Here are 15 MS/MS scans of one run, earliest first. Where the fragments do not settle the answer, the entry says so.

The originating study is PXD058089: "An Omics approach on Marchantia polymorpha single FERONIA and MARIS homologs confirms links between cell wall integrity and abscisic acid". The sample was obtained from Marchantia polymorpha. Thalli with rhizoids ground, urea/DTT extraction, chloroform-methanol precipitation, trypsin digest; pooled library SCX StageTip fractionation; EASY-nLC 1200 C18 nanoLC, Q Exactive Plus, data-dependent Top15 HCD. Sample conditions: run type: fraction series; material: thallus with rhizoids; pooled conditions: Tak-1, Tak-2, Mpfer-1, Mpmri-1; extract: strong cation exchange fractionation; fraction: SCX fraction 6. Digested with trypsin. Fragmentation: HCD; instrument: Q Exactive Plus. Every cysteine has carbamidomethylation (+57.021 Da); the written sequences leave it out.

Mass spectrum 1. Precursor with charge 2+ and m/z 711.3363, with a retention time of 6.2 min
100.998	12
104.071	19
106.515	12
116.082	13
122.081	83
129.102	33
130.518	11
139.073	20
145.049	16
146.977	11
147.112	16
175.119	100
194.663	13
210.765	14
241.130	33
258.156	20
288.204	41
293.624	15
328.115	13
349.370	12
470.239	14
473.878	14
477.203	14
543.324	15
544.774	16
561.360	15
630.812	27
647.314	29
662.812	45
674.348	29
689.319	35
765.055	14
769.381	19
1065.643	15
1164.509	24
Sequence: no peptide assigned

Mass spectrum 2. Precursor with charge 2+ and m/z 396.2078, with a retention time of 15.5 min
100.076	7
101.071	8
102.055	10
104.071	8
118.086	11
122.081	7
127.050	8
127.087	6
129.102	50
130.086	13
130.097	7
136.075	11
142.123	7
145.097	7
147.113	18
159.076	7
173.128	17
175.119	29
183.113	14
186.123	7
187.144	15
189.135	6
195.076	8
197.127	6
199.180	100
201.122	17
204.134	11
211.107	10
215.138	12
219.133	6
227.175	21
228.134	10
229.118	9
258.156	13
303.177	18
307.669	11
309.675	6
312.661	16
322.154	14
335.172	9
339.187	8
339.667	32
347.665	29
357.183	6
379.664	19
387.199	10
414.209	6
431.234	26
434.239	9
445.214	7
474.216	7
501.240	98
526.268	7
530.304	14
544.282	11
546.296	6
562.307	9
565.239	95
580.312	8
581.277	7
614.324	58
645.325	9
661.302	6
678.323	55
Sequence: none found

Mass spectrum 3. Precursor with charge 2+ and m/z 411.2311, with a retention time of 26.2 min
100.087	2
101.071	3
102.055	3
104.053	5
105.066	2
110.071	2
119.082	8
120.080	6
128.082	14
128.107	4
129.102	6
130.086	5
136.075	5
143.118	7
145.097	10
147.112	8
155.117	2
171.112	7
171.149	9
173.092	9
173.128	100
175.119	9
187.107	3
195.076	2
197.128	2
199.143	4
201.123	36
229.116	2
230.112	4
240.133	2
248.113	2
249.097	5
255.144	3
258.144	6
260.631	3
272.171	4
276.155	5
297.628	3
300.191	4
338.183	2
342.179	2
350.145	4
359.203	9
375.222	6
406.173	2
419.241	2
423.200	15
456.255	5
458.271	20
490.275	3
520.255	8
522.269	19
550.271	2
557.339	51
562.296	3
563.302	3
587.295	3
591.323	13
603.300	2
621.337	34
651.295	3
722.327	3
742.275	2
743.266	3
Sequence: SIVVTM(+15.99)R
Probability correct: 40%
Not ruled out: none found
Fragment matches: 104.053 M immonium | 171.149 int VV-CO | 173.128 a2 | 175.119 y1 | 199.143 int VV | 201.123 b2 | 300.191 b3 | 359.203 y6-NH3++ | 406.173 y3-NH3 | 423.200 y3 | 458.271 y4-CH4SO | 522.269 y4 | 557.339 y5-CH4SO | 621.337 y5

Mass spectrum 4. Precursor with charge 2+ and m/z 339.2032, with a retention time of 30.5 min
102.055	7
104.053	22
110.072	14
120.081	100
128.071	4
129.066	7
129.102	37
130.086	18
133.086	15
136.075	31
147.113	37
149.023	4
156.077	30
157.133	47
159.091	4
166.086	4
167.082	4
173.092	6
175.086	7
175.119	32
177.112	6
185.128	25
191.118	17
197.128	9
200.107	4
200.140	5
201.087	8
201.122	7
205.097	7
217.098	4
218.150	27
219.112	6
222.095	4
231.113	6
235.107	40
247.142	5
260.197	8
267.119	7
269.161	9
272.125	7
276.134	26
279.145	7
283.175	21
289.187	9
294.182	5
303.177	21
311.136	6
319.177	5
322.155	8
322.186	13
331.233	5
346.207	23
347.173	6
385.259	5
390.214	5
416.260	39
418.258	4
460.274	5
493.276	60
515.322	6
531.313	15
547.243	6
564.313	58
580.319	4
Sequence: IAFGAAK
Probability correct: 95%
Not ruled out: none found
Chemical formula: C32H52N8O8; Monoisotopic mass: 676.3908 Da; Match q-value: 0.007; From protein: non-specific serine/threonine protein kinase (AXG93_1962s1450, A0A176WDH3)
Fragment matches: 120.081 F immonium | 129.066 int GA | 129.102 y1-H2O | 130.086 y1-NH3 | 147.113 y1 | 157.133 a2 | 185.128 b2 | 191.118 int AF-CO | 200.140 y2-H2O | 201.122 y2-NH3 | 205.097 int FG | 218.150 y2 | 219.112 int AF | 247.142 y5++ | 276.134 int AFG | 289.187 y3 | 346.207 y4 | 347.173 int AFGA | 493.276 y5 | 564.313 y6

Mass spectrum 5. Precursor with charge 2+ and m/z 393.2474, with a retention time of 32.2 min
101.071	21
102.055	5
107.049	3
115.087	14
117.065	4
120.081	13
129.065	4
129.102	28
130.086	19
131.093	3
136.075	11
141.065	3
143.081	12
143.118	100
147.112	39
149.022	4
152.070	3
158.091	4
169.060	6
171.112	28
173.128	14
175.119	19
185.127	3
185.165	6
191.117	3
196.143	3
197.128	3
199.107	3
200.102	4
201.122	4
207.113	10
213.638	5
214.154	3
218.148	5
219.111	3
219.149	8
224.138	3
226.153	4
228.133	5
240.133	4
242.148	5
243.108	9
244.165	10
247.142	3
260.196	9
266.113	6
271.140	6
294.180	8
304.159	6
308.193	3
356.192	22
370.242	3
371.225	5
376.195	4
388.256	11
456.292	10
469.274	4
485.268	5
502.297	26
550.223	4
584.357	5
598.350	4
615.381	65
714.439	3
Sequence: AVINQLK
Probability correct: 95%
Not ruled out: none found
Chemical formula: C35H64N10O10; Monoisotopic mass: 784.4807 Da; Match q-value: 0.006
Fragment matches: 101.071 Q immonium | 129.102 y1-H2O | 130.086 y1-NH3 | 143.118 a2 | 147.112 y1 | 171.112 b2 | 214.154 int QL-CO | 228.133 int IN | 242.148 int QL | 243.108 int NQ | 260.196 y2 | 308.193 y5++ | 356.192 int INQ | 370.242 y3-H2O | 371.225 y3-NH3 | 388.256 y3 | 469.274 int INQL | 485.268 y4-NH3 | 502.297 y4 | 598.350 y5-NH3 | 615.381 y5

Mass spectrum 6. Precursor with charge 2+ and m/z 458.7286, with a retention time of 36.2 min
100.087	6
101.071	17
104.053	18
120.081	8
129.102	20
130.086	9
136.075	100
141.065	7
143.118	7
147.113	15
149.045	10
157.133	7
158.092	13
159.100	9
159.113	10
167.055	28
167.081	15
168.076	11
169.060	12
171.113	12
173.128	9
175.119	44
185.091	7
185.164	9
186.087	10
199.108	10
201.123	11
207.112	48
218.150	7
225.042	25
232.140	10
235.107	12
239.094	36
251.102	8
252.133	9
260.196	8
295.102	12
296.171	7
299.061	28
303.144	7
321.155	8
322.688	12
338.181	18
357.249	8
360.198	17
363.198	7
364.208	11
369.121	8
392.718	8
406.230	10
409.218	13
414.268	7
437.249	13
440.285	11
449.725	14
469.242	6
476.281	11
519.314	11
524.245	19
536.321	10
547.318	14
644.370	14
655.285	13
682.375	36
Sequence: no confident match

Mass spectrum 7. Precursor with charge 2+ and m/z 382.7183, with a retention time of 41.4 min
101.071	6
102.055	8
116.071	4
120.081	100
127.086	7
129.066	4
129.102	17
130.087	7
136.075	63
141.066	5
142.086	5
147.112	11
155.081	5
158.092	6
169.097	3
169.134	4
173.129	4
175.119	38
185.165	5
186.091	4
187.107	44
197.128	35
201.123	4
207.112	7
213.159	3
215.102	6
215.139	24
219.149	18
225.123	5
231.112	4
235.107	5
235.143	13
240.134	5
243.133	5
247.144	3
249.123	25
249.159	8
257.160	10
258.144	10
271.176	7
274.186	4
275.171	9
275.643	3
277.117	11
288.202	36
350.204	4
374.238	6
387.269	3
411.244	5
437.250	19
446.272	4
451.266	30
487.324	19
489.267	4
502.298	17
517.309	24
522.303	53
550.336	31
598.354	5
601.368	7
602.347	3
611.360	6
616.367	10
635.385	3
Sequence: YVGANIK
Probability correct: 70%
Not ruled out: none found
Fragment matches: 129.102 y1-H2O | 130.087 y1-NH3 | 136.075 Y immonium | 147.112 y1 | 235.143 a2 | 374.238 y3 | 502.298 y5 | 601.368 y6

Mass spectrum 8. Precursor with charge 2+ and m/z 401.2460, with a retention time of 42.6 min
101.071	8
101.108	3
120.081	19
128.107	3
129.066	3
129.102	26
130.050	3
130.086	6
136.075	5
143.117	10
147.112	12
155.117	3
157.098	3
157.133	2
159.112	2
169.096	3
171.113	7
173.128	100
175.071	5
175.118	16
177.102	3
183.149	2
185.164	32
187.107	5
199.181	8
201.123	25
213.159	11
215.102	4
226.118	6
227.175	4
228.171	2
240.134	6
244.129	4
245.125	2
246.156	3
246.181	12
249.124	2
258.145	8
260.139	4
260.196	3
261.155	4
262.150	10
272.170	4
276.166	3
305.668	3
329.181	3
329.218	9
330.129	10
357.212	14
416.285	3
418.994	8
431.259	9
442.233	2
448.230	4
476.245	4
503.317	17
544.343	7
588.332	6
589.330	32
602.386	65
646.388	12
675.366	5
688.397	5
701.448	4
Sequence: IVLSQNK
Probability correct: 90%
Not ruled out: none found
Chemical formula: C35H64N10O11; Monoisotopic mass: 800.4756 Da
Fragment matches: 101.071 Q immonium | 101.108 K immonium | 129.102 y1-H2O | 130.086 y1-NH3 | 147.112 y1 | 185.164 a2 | 213.159 b2 | 244.129 y2-NH3 | 261.155 y2 | 476.245 y4 | 589.330 y5 | 688.397 y6

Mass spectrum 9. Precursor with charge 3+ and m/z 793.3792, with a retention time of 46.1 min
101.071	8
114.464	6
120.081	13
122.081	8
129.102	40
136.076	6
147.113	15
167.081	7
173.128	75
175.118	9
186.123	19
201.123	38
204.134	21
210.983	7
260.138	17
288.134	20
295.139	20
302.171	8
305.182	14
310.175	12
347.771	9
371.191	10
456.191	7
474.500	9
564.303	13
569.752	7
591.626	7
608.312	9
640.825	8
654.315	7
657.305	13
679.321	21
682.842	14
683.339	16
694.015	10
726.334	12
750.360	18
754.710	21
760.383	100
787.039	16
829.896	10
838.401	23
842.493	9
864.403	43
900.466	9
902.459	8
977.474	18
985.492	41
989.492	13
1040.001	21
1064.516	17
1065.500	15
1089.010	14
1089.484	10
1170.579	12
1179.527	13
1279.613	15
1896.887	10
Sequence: no peptide assigned

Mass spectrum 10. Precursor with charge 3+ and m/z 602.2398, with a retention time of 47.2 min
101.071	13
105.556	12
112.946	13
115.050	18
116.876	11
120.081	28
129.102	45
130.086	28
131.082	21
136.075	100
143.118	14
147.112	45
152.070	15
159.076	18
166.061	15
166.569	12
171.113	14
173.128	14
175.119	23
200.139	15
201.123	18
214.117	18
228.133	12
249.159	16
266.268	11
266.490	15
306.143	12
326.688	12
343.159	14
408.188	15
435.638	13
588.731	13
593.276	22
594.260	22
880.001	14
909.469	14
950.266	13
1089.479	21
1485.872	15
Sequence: no reliable match

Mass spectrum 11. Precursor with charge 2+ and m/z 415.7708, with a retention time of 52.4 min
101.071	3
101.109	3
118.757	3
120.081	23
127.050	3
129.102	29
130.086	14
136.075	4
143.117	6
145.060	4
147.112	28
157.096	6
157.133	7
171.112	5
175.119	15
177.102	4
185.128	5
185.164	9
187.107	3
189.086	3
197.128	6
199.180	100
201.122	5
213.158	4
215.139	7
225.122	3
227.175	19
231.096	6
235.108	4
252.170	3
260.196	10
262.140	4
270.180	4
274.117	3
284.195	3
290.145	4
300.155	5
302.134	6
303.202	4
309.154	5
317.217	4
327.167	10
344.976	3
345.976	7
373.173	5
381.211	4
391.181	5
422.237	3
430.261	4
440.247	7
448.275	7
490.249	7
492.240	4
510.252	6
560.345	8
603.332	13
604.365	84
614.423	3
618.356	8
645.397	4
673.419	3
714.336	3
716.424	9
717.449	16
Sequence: LGLVSTIK
Probability correct: 90%
Not ruled out: none found
Chemical formula: C38H71N9O11; Monoisotopic mass: 829.5273 Da; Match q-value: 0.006; From protein: TFIIB-type domain-containing protein (AXG93_2782s1150, A0A176WSE5)
Fragment matches: 129.102 y1-H2O | 130.086 y1-NH3 | 143.117 a2 | 147.112 y1 | 171.112 b2 | 260.196 y2 | 284.195 b3 | 430.261 y4-H2O | 448.275 y4 | 717.449 y7

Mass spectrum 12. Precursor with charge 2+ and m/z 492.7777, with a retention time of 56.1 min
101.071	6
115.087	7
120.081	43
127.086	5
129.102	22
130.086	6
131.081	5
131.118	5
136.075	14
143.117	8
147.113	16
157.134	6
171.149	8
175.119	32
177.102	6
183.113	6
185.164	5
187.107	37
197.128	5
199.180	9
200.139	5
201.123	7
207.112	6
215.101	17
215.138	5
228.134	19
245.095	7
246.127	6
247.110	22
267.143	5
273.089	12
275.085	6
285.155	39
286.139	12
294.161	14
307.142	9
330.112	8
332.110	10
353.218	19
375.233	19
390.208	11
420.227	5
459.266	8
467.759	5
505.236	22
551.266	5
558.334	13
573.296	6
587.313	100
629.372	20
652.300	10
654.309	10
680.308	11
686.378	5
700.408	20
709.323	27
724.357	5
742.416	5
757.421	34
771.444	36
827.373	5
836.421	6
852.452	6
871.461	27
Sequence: INGLPDSIR
Probability correct: 90%
Not ruled out: none found
Chemical formula: C42H73N13O14; Monoisotopic mass: 983.5400 Da; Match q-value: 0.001
Fragment matches: 175.119 y1 | 200.139 a2 | 228.134 b2 | 267.143 b3-H2O | 285.155 b3 | 294.161 y5++ | 375.233 y3 | 587.313 y5 | 757.421 y7 | 871.461 y8

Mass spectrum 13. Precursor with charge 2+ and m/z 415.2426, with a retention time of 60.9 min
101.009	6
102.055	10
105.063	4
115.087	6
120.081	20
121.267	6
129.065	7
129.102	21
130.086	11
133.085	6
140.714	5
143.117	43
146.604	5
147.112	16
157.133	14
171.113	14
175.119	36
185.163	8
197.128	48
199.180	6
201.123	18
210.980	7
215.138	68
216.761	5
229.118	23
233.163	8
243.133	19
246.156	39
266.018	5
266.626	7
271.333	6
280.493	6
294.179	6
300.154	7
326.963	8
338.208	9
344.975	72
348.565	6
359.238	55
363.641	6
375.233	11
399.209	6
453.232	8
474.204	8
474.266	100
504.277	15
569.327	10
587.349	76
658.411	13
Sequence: ELLDIAR
Probability correct: 85%
Not ruled out: none found
Chemical formula: C36H64N10O12; Monoisotopic mass: 828.4705 Da; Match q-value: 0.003
Fragment matches: 102.055 a1 | 175.119 y1 | 201.123 int LD-CO | 215.138 a2 | 229.118 int LD | 243.133 b2 | 246.156 y2 | 294.179 y5++ | 300.154 int DIA | 338.208 b3-H2O | 359.238 y3 | 453.232 b4-H2O | 474.266 y4 | 587.349 y5

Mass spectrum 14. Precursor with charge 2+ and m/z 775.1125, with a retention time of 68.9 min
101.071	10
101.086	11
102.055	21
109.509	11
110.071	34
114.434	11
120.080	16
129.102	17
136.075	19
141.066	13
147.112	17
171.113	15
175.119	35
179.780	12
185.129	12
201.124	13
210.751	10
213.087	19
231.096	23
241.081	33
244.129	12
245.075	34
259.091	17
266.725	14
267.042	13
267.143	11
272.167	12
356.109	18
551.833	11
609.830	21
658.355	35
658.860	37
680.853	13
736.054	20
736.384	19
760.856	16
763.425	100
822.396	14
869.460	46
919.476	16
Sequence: no reliable match

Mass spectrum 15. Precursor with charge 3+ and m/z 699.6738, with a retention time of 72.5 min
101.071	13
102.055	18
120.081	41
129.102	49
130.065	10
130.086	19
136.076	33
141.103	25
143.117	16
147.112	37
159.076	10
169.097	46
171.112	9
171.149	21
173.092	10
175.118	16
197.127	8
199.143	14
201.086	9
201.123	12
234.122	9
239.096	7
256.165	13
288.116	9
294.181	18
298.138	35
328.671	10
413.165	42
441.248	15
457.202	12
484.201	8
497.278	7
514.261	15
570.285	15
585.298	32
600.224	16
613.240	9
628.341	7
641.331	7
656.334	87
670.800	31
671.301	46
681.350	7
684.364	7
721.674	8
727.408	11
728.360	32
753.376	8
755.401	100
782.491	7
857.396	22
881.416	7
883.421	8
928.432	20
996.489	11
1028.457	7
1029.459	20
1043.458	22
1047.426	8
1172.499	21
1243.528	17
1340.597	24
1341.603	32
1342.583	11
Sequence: unassigned